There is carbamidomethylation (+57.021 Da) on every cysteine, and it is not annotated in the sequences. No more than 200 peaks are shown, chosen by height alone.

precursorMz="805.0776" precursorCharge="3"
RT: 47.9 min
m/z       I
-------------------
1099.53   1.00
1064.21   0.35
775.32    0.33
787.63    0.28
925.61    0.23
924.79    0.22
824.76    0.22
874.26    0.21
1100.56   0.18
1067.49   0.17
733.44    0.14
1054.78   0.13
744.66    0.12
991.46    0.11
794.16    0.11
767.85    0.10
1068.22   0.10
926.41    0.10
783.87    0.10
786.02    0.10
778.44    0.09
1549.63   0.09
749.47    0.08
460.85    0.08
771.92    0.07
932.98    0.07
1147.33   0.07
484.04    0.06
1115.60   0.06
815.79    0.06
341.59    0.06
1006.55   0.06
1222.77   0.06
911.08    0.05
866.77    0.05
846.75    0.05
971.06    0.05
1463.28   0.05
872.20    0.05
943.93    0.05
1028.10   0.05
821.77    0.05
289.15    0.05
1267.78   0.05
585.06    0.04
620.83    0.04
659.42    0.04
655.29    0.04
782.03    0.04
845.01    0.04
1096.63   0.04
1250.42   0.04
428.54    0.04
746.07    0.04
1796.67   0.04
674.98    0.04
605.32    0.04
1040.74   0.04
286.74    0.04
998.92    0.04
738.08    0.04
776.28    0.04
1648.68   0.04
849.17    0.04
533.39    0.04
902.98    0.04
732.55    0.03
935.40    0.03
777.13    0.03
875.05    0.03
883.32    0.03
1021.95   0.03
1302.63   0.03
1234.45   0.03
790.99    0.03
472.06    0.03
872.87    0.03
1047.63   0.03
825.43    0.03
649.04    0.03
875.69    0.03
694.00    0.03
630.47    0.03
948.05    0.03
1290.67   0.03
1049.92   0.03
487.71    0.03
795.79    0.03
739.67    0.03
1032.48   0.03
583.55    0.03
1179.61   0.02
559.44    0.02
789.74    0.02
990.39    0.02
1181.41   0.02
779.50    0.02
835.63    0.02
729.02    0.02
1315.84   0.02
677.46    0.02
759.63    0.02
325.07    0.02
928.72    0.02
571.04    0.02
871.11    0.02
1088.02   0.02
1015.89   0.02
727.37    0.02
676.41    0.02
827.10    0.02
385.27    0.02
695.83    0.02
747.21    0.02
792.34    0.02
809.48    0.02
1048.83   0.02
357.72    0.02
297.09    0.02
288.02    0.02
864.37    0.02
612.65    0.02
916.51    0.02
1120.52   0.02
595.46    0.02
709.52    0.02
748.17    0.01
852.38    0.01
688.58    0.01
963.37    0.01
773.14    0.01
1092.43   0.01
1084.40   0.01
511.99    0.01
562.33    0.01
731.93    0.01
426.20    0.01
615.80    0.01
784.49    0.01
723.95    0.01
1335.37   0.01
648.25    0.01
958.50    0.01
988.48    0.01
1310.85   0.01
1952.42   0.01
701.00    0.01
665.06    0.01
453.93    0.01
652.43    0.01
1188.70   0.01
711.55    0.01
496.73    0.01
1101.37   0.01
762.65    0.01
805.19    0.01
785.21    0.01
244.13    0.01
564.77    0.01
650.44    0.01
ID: SQAM[+15.9949]MTVVSQTEIAKDIFELR, probability 85%; else SQAMM[+15.9949]TVVSQTEIAKDIFELR, probability 15%
Same sequence; the site is what is uncertain.
Modified residues: oxidation on M4 | Elemental formula: C103H173N27O35S2 | Cleavages seen: 8 of 20 | Protein: Dihydroorotate dehydrogenase B (NAD(+)), electron transfer subunit (pyrK, A0A2T5IL16) | Residues: 2-22 | Organism: Trichococcus patagoniensis | Observed mass: 2412.211 Da | Order not fixed by the main ion series: S1-Q2, M4-T6, S9-I13, A14-D16, F18-R21
What each peak is (top candidate): [(677.46, "y5"), (991.46, "y8"), (1549.63, "y13"), (775.32, "y13 2+"), (824.76, "y14 2+"), (874.26, "y15 2+"), (1064.21, "y18 2+"), (1099.53, "y19 2+"), (733.44, "y19 3+"), (925.61, "b17 2+"), (1054.78, "b19-H2O 2+")]

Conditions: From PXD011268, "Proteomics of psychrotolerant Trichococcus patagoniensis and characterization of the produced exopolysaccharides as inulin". Organism: Trichococcus patagoniensis. Cells lysed by French press; 40 µg protein run briefly on SDS gel, Coomassie stained, reduced and carbamidomethylated, cut into 4 slices, in-gel trypsin digestion; nanoLC–LTQ-Orbitrap XL MS/MS. The digesting enzyme was trypsin. Fragmentation: CID. The fragment scans are low resolution (about ±0.5 m/z).